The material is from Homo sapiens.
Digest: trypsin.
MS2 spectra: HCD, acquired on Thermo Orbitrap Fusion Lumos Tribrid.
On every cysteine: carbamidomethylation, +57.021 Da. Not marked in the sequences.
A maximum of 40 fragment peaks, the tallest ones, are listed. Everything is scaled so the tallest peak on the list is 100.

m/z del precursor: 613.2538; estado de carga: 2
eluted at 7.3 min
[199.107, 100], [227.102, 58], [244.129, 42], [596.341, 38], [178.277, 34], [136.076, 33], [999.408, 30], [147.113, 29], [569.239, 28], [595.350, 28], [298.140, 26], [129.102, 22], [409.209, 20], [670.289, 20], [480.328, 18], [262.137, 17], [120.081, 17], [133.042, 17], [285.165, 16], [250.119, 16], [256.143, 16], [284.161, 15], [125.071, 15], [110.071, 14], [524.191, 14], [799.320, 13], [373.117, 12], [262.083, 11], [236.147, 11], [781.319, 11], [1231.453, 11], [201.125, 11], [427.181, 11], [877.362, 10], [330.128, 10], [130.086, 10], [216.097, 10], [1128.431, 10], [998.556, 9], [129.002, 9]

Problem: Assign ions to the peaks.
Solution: 147.113 (y1 +K), 262.137 (y2 +D), 409.209 (y3 +F), 569.239 (y4 +C), 670.289 (y5 +T), 799.320 (y6 +E), 999.408 (y8 +AE), 227.102 (b2 +PE), 298.140 (b3 +A), 427.181 (b4 +E), 129.102 (y1-H2O), 130.086 (y1-NH3), 244.129 (y2-H2O), 781.319 (y6-H2O), 199.107 (a2), 262.083 (int(TC)), 330.128 (int(EAE)), 120.081 (immonium F), 133.042 (immonium C(cam))

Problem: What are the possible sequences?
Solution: PEAEETCFDK - 99%

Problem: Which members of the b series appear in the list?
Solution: b2, b3 and b4.

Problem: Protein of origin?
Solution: Fibronectin (FN1, P02751), residues 91 to 100.

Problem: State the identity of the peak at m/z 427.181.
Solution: The signal at m/z 427.181 corresponds to b4, namely the first 4 residues (PEAE), charge 1+.

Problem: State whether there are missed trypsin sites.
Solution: It has none.